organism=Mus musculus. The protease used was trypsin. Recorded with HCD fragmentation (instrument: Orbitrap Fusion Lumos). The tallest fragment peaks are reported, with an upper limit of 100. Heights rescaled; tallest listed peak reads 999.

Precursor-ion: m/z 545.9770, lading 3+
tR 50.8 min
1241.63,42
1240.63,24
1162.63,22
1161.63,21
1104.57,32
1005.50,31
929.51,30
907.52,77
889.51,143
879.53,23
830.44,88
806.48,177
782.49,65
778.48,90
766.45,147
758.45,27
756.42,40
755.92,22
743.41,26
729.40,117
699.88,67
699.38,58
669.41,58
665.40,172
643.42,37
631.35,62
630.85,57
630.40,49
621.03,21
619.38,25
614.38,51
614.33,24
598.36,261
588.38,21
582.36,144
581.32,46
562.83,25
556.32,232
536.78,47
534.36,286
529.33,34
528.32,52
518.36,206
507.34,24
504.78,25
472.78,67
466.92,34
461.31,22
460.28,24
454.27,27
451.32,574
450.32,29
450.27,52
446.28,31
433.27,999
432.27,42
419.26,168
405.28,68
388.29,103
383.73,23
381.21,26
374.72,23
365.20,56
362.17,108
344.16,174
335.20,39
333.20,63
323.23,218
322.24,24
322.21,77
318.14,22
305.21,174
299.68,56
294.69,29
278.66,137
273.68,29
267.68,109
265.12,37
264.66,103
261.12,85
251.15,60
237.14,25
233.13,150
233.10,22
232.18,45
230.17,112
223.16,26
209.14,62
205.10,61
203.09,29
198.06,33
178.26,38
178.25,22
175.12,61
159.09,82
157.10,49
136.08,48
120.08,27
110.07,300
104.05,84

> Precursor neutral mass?
Applying (m/z − 1.00728) × 3 yields 1634.909 Da.

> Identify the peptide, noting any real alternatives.
[+304.2071]-QIPYTMM[+15.9949]K[+304.2071], probable; alternatively [+304.2071]-QIPYTM[+15.9949]MK[+304.2071], unlikely

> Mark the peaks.
M immonium at 104.05, Y immonium at 136.08, y2-CH4SO++ at 267.68, y2++ at 299.68, whole tag at 305.21, y3-CH4SO++ at 333.20, internal-PYT-H2O at 344.16, internal-PYT at 362.17, y3++ at 365.20, a1 at 405.28, b1 at 433.27, y1 at 451.32, a2 at 518.36, b2-NH3 at 529.33, y2-CH4SO at 534.36, y6-H2O++ at 536.78, y2 at 598.36, b3 at 643.42, y3-CH4SO at 665.40, y3 at 729.40, y4-CH4SO at 766.45, a4 at 778.48, b4 at 806.48, y4 at 830.44, a5 at 879.53, b5-H2O at 889.51, b5 at 907.52, y5-CH4SO at 929.51

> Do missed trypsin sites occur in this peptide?
Zero.